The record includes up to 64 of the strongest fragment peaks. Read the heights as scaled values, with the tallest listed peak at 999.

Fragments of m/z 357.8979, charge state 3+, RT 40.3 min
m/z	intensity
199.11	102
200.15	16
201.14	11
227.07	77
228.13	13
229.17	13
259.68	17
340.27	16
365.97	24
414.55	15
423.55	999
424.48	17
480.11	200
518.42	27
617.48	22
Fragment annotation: 518.42 -> y5+; 617.48 -> y6+; 365.97 -> y7++; 423.55 -> y8++; 480.11 -> y9++; 227.07 -> b2+; 199.11 -> a2+
Peptide call: LLDIVSGVKK
Reliability: 0.99
Next best: -
Formula: C49H90N12O14 | Calculated monoisotopic mass: 1070.6699 Da | Precursor mass error: +1.8 ppm | Intensity explained: 92% | Bond coverage: 5 of 9 | Observed mass: 1070.672 Da | Order taken from the database: S6-K10

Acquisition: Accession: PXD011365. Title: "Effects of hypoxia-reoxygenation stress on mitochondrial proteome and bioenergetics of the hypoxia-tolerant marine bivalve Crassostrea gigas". The sample was obtained from Magallana gigas. Experimental condition: material: gill mitochondria. Digestion protease: trypsin. Acquired with CID fragmentation. Expect fragment mass errors of up to 0.5 m/z.